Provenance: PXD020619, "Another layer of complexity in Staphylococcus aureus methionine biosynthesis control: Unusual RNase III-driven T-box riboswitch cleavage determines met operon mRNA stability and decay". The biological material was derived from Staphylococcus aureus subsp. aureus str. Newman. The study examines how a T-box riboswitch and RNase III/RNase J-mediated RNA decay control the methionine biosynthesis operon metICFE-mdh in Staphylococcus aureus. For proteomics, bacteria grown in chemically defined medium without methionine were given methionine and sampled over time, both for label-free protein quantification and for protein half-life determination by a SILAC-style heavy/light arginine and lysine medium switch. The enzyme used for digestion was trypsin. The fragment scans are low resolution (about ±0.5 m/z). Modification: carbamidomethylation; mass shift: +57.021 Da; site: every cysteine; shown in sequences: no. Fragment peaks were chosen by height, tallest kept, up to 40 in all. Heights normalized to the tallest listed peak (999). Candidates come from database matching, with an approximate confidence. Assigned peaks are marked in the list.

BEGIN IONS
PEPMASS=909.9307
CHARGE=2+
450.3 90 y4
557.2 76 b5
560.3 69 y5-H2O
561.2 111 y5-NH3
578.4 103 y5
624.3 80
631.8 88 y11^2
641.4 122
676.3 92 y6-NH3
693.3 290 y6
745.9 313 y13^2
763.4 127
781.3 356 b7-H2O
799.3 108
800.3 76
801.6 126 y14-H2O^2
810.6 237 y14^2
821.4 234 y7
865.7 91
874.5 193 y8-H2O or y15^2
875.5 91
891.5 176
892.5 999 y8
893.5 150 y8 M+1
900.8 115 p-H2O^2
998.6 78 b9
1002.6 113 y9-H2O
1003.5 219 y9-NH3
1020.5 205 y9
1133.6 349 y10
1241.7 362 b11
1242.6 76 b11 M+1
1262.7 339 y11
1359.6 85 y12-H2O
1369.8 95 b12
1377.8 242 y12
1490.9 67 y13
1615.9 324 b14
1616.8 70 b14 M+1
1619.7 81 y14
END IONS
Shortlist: {"AQELDELQAKDQMDGK": "99%"}
Modified residues: none
Formula: C74H123N21O30S
Precursor error: +0.2 ppm
From protein: Glutamyl-tRNA(Gln) amidotransferase subunit A (gatA, A6QIC8)
Residues: 55-70
Species: Staphylococcus aureus